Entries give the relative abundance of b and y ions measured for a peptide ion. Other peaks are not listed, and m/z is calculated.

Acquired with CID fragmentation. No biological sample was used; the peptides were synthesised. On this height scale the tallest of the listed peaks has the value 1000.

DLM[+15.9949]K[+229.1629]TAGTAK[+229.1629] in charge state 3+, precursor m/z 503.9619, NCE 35
229.118 / 21 "b2"
274.684 / 21 "y3++"
303.195 / 42 "y4++"
338.713 / 11 "y5++"
367.209 / 211 "b4++"
376.276 / 326 "y1"
389.237 / 21 "y6++"
417.733 / 263 "b5++"
447.313 / 221 "y2"
453.252 / 769 "b6++"
481.763 / 1000 "b7++"
532.286 / 316 "b8++"
548.361 / 126 "y3"
567.866 / 168 "y7++"
605.382 / 663 "y4"
641.384 / 21 "y8++"
676.419 / 137 "y5"
733.412 / 137 "b4"
777.467 / 21 "y6"
834.459 / 11 "b5"
905.496 / 21 "b6"

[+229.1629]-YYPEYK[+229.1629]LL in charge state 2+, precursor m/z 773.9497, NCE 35
393.234 / 590 "b1"
496.305 / 20 "y6++"
556.297 / 610 "b2"
577.837 / 40 "y7++"
602.444 / 90 "y3"
651.860 / 350 "b6++"
708.402 / 620 "b7++"
782.392 / 120 "b4"
894.550 / 40 "y5"
945.456 / 50 "b5"
991.603 / 1000 "y6"
1154.666 / 360 "y7"

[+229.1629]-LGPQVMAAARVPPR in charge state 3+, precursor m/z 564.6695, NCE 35
175.119 / 105 "y1"
272.172 / 35 "y2"
343.254 / 140 "b1"
348.219 / 53 "y6++"
369.224 / 263 "y3"
383.738 / 35 "y7++"
400.276 / 193 "b2"
419.256 / 70 "y8++"
468.293 / 228 "y4"
484.777 / 123 "y9++"
497.328 / 35 "b3"
534.311 / 175 "y10++"
598.340 / 70 "y11++"
612.858 / 421 "b10++"
624.394 / 88 "y5"
625.387 / 491 "b4"
646.866 / 281 "y12++"
662.392 / 404 "b11++"
675.377 / 1000 "y13++"
695.431 / 70 "y6"
710.918 / 211 "b12++"
724.456 / 526 "b5"
759.445 / 456 "b13++"
766.468 / 211 "y7"
837.505 / 35 "y8"
855.496 / 105 "b6"
926.533 / 88 "b7"
997.570 / 35 "b8"
1068.607 / 18 "b9"

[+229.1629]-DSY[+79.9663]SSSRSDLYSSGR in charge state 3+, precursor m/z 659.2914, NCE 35
319.172 / 10 "y3"
345.197 / 70 "b1"
406.204 / 60 "y4"
432.229 / 10 "b2"
520.760 / 70 "y9++"
546.732 / 100 "b7++"
564.276 / 130 "y10++"
569.268 / 120 "y5"
590.248 / 70 "b8++"
607.792 / 50 "y11++"
647.761 / 1000 "b9++"
651.308 / 10 "y12++"
675.259 / 10 "b3"
682.352 / 360 "y6"
704.303 / 70 "b10++"
762.291 / 60 "b4"
772.823 / 20 "y13++"
785.835 / 60 "b11++"
797.379 / 60 "y7"
816.339 / 150 "y14++"
829.351 / 10 "b12++"
849.323 / 50 "b5"
884.411 / 150 "y8"
901.378 / 100 "b14++"

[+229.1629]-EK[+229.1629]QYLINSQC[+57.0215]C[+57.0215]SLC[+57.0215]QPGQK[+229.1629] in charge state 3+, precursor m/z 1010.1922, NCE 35
359.213 / 20 "b1"
376.276 / 120 "y1"
422.768 / 20 "b3++"
473.753 / 20 "y6++"
504.334 / 80 "y2"
560.842 / 90 "b5++"
561.356 / 90 "y3"
617.384 / 130 "b6++"
653.826 / 10 "y9++"
658.409 / 950 "y4"
674.405 / 170 "b7++"
716.471 / 10 "b2"
717.922 / 90 "b8++"
733.841 / 30 "y10++"
781.951 / 70 "b9++"
786.467 / 110 "y5"
841.387 / 20 "y12++"
844.529 / 50 "b3"
861.966 / 80 "b10++"
898.408 / 20 "y13++"
941.981 / 130 "b11++"
946.498 / 330 "y6"
985.497 / 170 "b12++"
1042.039 / 150 "b13++"
1059.582 / 70 "y7"
1120.677 / 70 "b5"
1122.055 / 130 "b14++"
1146.614 / 70 "y8"
1186.084 / 1000 "b15++"
1233.761 / 150 "b6"
1234.610 / 60 "b16++"
1263.121 / 40 "b17++"
1306.645 / 70 "y9"
1327.151 / 120 "b18++"
1335.682 / 40 "y18++"
1347.804 / 70 "b7"
1434.836 / 40 "b8"
1466.675 / 70 "y10"
1562.894 / 50 "b9"
1681.766 / 20 "y12"
1795.809 / 30 "y13"
1882.956 / 10 "b11"

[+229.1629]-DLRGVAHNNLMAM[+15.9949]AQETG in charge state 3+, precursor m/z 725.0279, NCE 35
306.130 / 43 "y3"
345.197 / 217 "b1"
421.258 / 43 "b6++"
434.188 / 43 "y4"
458.281 / 65 "b2"
489.788 / 109 "b7++"
505.225 / 43 "y5"
546.809 / 130 "b8++"
603.831 / 304 "b9++"
614.382 / 130 "b3"
652.261 / 109 "y6"
660.373 / 935 "b10++"
666.787 / 718 "y12++"
751.840 / 43 "y14++"
761.411 / 652 "b12++"
770.472 / 43 "b5"
780.351 / 43 "y15++"
834.929 / 913 "b13++"
854.338 / 87 "y8"
870.448 / 739 "b14++"
914.943 / 544 "y17++"
934.477 / 1000 "b15++"
967.422 / 65 "y9"
978.568 / 22 "b7"
998.998 / 478 "b16++"
1195.508 / 22 "y11"

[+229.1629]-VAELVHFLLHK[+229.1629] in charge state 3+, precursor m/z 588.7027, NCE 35
257.171 / 40 "y2++"
313.713 / 30 "y3++"
329.239 / 20 "b1"
370.255 / 20 "y4++"
376.276 / 480 "y1"
400.276 / 10 "b2"
439.768 / 440 "b6++"
443.789 / 80 "y5++"
512.319 / 120 "y6++"
513.335 / 1000 "y2"
529.318 / 90 "b3"
561.853 / 130 "y7++"
569.845 / 670 "b8++"
618.395 / 30 "y8++"
626.419 / 530 "y3"
642.402 / 30 "b4"
694.916 / 130 "b10++"
718.435 / 30 "y10++"
739.503 / 130 "y4"
741.471 / 170 "b5"
878.530 / 50 "b6"
886.571 / 50 "y5"
1251.766 / 10 "b9"

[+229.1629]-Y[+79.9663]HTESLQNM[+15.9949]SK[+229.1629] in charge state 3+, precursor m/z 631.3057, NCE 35
305.633 / 30 "b2++"
356.157 / 40 "b3++"
362.697 / 70 "y4++"
376.276 / 170 "y1"
420.678 / 190 "b4++"
426.726 / 70 "y5++"
463.308 / 450 "y2"
464.194 / 240 "b5++"
473.200 / 20 "b1"
483.268 / 40 "y6++"
520.736 / 90 "b6++"
526.784 / 70 "y7++"
584.766 / 470 "b7++"
591.305 / 40 "y8++"
610.259 / 1000 "b2"
641.787 / 200 "b8++"
711.306 / 20 "b3"
715.305 / 360 "b9++"
724.386 / 420 "y4"
758.821 / 50 "b10++"
840.349 / 140 "b4"
852.445 / 110 "y5"
927.381 / 30 "b5"
965.529 / 20 "y6"
1040.465 / 60 "b6"
1052.561 / 20 "y7"
1168.524 / 60 "b7"

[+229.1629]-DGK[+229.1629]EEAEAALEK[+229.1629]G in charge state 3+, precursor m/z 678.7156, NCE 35
345.197 / 140 "b1"
380.242 / 30 "b3++"
433.297 / 290 "y2"
444.763 / 180 "b4++"
509.284 / 460 "b5++"
544.803 / 230 "b6++"
562.340 / 280 "y3"
609.324 / 1000 "b7++"
644.843 / 640 "b8++"
680.361 / 70 "b9++"
736.904 / 300 "b10++"
746.461 / 260 "y5"
759.477 / 10 "b3"
801.425 / 340 "b11++"
816.964 / 20 "y11++"
817.498 / 270 "y6"
845.475 / 240 "y12++"
888.519 / 20 "b4"
946.541 / 80 "y7"
1017.578 / 150 "y8"
1088.599 / 20 "b6"
1146.620 / 40 "y9"
1217.641 / 20 "b7"
1275.663 / 20 "y10"
1288.678 / 10 "b8"
1359.716 / 20 "b9"
1472.800 / 10 "b10"